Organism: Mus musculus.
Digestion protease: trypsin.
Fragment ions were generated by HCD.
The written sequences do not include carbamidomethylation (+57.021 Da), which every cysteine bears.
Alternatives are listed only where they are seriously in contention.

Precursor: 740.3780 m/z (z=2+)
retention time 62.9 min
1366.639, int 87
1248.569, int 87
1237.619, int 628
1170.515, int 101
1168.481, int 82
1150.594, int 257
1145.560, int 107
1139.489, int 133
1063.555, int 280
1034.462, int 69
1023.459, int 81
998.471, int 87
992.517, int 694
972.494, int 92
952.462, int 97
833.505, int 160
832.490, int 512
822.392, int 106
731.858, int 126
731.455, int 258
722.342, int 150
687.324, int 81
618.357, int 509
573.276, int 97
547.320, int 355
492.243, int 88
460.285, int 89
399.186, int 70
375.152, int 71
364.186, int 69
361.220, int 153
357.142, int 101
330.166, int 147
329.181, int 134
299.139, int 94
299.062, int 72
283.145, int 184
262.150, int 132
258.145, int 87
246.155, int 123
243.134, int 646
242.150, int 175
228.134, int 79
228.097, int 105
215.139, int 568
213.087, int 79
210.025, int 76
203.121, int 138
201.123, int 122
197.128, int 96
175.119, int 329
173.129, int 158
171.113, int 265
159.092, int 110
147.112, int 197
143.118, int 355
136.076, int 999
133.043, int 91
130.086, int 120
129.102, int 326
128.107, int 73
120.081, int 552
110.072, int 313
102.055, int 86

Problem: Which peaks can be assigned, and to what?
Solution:
| m/z | ion |
|---|---|
| 102.055 | Imm-E |
| 133.043 | Imm-C(cam) |
| 175.119 | y1 |
| 215.139 | a2 |
| 243.134 | b2 |
| 258.145 | int ASV |
| 262.150 | y2 |
| 330.166 | b3 |
| 361.220 | y3 |
| 375.152 | int ESSA |
| 399.186 | b4-H2O |
| 460.285 | y4 |
| 547.320 | y5 |
| 618.357 | y6 |
| 731.858 | parent-NH3++ |
| 832.490 | y8 |
| 992.517 | y9 |
| 1063.555 | y10 |
| 1150.594 | y11 |
| 1237.619 | y12 |

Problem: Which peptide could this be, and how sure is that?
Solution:
1) IESSACTLASVVSR [0.99]